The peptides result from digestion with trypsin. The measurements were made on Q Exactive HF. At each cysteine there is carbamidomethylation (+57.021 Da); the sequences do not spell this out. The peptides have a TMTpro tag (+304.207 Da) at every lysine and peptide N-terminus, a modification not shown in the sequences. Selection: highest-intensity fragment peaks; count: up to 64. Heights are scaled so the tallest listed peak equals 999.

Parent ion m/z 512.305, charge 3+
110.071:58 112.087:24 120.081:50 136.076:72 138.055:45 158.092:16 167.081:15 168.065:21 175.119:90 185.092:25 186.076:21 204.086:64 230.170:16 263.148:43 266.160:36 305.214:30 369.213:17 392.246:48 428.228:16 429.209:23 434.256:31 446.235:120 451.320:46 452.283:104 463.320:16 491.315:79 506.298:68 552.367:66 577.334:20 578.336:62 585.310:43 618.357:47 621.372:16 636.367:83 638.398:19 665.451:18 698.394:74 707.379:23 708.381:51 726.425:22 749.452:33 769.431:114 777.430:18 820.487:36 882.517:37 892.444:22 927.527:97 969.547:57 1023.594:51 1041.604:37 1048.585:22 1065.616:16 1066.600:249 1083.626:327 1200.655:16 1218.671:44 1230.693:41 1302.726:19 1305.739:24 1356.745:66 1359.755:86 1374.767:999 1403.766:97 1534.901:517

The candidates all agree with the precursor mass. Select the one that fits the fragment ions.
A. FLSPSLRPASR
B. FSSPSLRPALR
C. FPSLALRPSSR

FPSLALRPSSR, candidate C. Matched b and y ion counts: 4 for A, 3 for B and 7 for C.

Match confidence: very high, 99%
Identified fragments: 175.119 [y1 +R] | 446.235 [y4 +PSS] | 1083.626 [y10] | 452.283 [b1 +F] | 636.367 [b3 +PS] | 749.452 [b4 +L] | 820.487 [b5 +A] | 158.092 [y1-NH3] | 428.228 [y4-H2O] | 429.209 [y4-NH3] | 585.310 [y5-NH3] | 698.394 [y6-NH3] | 769.431 [y7-NH3] | 882.517 [y8-NH3] | 969.547 [y9-NH3] | 1065.616 [y10-H2O] | 1066.600 [y10-NH3] | 618.357 [b3-H2O] | 506.298 [prec-H2O+++] | 1534.901 [prec] | 369.213 [int(PSLA)] | 638.398 [int(PSLALR)] | 112.087 [imm R-NH3] | 120.081 [imm F] | 305.214 [tag ion]